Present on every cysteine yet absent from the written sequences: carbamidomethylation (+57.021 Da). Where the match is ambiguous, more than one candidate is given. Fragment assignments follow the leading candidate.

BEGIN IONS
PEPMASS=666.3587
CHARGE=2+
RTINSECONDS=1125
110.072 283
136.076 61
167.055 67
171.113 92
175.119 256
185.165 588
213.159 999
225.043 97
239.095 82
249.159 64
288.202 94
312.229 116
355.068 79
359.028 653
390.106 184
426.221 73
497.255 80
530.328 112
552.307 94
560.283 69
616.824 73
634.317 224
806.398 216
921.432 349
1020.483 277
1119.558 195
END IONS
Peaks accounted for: 110.072 (immonium H), 175.119 (y1), 185.165 (a2), 213.159 (b2), 312.229 (b3), 426.221 (y3), 497.255 (y4), 560.283 (y10(2+)), 616.824 (y11(2+)), 634.317 (y5), 806.398 (y7), 921.432 (y8), 1020.483 (y9), 1119.558 (y10)
Sequence: VLVVDTAHAHNR - probable
Molecular formula: C57H94N20O17 | Calculated monoisotopic mass: 1330.7106 Da | Matched intensity: 69% | Precursor neutral mass: 1330.703 Da

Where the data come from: Sample conditions: organism: Mycobacterium smegmatis; material: cell lysate immunoprecipitate; treatment: anti-FLAG pull-down; time: 12 h growth. Protease: trypsin. Fragment spectra were generated by HCD and measured on orbitrap.